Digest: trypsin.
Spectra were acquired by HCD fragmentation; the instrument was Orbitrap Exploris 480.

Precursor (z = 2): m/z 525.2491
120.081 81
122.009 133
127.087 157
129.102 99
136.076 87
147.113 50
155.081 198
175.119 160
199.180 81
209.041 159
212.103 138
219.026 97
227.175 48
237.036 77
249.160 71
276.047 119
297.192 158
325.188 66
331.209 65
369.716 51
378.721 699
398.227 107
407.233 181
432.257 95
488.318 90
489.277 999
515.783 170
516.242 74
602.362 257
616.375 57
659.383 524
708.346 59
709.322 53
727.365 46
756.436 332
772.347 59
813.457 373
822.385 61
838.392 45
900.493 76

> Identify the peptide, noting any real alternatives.
C[Methylthio]SGPGLGTGVR - 99%

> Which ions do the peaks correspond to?
y5 = 489.28; y8++ = 378.72; y7 = 659.38; y9 = 813.46; y8 = 756.44; y6 = 602.36; int. GP = 155.08; y9++ = 407.23; y1 = 175.12; a2 = 209.04; int. GP-CO = 127.09; int. GPG = 212.10; a1 = 122.01; b3-H2O = 276.05; y9-H2O++ = 398.23; b2-H2O = 219.03; y4 = 432.26; b2 = 237.04; y10 = 900.49; precursor-H2O++ = 516.24; int. GPGL = 325.19; y3 = 331.21; y8-H2O++ = 369.72

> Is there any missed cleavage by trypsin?
Missed sites: 0.